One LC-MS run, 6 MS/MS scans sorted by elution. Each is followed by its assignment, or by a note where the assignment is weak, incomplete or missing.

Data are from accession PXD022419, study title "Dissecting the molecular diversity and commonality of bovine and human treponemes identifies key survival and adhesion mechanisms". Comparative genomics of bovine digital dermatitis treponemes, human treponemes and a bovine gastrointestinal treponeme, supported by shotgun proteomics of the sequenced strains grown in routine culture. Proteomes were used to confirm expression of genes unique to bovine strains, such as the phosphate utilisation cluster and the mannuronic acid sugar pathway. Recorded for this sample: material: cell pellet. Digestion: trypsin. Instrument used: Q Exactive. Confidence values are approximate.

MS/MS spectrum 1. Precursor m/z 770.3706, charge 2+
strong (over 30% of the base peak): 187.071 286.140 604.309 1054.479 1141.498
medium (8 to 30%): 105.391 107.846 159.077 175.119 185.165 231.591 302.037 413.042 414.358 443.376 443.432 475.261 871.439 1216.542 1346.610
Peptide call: GEVISSTFDEQATR
Chance of being right: 99%
Mods: none; Formula: C64H102N18O26
Peak identities:
175.119 → y(1)
475.261 → y(4)
604.309 → y(5)
1054.479 → y(9)
187.071 → b(2)
286.140 → b(3)
159.077 → a(2)

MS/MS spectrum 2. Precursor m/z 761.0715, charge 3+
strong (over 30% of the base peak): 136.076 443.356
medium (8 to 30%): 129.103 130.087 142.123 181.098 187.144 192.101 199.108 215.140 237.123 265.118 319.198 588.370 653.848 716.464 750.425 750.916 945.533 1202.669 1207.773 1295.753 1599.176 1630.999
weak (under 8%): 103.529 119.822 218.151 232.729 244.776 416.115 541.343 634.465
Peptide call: LTYTSDTPTVASVNDKGVITAK
Chance of being right: 90%
Mods: none; Formula: C99H165N25O36
Peak identities:
218.151 → y(2)
319.198 → y(3)
588.370 → y(6)
716.464 → y(7)
945.533 → y(9)
1202.669 → y(12)
750.425 → y(15) 2+
215.140 → b(2)
129.103 → y(1)-H2O
130.087 → y(1)-NH3
187.144 → a(2)
181.098 → int(TP-H2O)
199.108 → int(TP)
237.123 → int(TY-CO)
265.118 → int(TY)
136.076 → imm(Y)

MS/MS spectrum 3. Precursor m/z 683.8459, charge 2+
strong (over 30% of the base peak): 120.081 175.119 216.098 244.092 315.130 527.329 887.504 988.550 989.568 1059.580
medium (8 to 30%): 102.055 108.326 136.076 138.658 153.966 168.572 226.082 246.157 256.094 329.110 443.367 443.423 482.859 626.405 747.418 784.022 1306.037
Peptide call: NEATGFGVAVVM[+15.9949]R
Chance of being right: 90%
Mods: oxidation on M12; Formula: C58H95N17O19S
Peak identities:
175.119 → y(1)
747.418 → y(7)
244.092 → b(2)
315.130 → b(3)
527.329 → y(5)-CH4SO
887.504 → y(9)-CH4SO
226.082 → b(2)-H2O
216.098 → a(2)
102.055 → imm(E)
120.081 → imm(F)

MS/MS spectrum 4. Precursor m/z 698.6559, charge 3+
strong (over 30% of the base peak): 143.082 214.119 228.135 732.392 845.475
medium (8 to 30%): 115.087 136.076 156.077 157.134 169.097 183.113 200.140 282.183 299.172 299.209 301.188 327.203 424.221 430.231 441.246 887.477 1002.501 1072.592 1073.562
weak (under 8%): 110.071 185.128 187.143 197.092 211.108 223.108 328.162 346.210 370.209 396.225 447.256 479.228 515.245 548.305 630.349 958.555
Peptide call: LNLSYIDAC[+57.0215]EEQEKTGSH
Chance of being right: 60%
Other candidates: none of these [40%]
Peak identities:
156.077 → y(1)
228.135 → b(2)
211.108 → b(2)-NH3
200.140 → a(2)
110.071 → imm(H)
136.076 → imm(Y)

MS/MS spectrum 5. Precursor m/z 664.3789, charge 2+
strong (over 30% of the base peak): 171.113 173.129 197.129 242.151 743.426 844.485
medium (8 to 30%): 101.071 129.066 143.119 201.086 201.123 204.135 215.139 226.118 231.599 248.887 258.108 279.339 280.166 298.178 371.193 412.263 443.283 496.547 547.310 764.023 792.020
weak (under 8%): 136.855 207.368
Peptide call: LGAELTPVTLEGK
Chance of being right: 99%
Mods: none; Formula: C59H102N14O20
Peak identities:
204.135 → y(2)
547.310 → y(5)
743.426 → y(7)
844.485 → y(8)
171.113 → b(2)
242.151 → b(3)
371.193 → b(4)
143.119 → a(2)
101.071 → int(GA-CO)
129.066 → int(GA)
173.129 → int(VT-CO)
197.129 → int(PV)
201.086 → int(AE)
201.123 → int(VT)
215.139 → int(LT)
258.108 → int(GAE)
280.166 → int(TPV-H2O)
298.178 → int(TPV)

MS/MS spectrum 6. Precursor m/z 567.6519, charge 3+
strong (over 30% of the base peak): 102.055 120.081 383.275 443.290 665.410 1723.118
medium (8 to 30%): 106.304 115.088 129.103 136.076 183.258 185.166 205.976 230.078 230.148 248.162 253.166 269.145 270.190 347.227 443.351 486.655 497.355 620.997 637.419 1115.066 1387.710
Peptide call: IRIPQGAEFDNIVTK
Chance of being right: 90%
Mods: none; Formula: C76H125N21O23
Peak identities:
248.162 → y(2)
347.227 → y(3)
270.190 → b(2)
383.275 → b(3)
665.410 → b(6)
129.103 → y(1)-H2O
230.148 → y(2)-H2O
443.290 → y(4)-NH3
253.166 → b(2)-NH3
230.078 → int(DN)
102.055 → imm(E)
120.081 → imm(F)